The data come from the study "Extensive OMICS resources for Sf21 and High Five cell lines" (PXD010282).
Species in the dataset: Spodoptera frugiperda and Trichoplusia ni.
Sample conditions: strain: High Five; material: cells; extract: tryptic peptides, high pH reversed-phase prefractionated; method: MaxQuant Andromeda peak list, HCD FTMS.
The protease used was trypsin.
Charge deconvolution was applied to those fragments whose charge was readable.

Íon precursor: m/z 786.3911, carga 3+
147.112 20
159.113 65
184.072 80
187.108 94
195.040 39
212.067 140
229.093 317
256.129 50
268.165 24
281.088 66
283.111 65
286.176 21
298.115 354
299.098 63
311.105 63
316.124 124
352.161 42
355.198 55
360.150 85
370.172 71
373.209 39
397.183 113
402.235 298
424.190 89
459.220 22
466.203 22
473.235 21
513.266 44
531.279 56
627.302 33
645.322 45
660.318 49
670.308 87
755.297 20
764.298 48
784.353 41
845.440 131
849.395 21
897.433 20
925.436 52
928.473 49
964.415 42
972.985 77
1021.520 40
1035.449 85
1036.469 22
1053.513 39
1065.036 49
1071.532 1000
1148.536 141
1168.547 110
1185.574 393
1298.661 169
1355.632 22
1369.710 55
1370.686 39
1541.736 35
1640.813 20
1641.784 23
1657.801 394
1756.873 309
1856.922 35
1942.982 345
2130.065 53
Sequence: NNSVSVVSSNALNPEGKEEPSAK [very high]
Mods: none
Chemical formula: C97H161N29O39
Precursor error: +0.3 ppm
Backbone bonds with an ion: 15 of 22
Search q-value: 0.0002
Neutral mass: 2356.151 Da
Stretches of unproven order: S8-N10, P14-E15, G16-K17, P20-A22
Fragment matches:
- 147.11: y1
- 402.24: y4
- 531.28: y5
- 660.32: y6
- 845.44: y8
- 1071.53: y10
- 1185.57: y11
- 1298.66: y12
- 1369.71: y13
- 1657.80: y16
- 1756.87: y17
- 928.47: y18^2
- 1942.98: y19
- 1021.52: y20^2
- 1065.04: y21^2
- 229.09: b2
- 316.12: b3
- 513.27: y5-H2O
- 1053.51: y10-H2O
- 1168.55: y11-NH3
- 212.07: b2-NH3
- 298.12: b3-H2O
- 299.10: b3-NH3
- 397.18: b4-H2O
- 159.11: int(SV-CO)
- 187.11: int(SV)
- 256.13: int(PSA)
- 268.17: int(VSV-H2O)
- 286.18: int(VSV)
- 360.15: int(SSNA)
- 373.21: int(SVSV)
- 670.31: int(PEGKEE)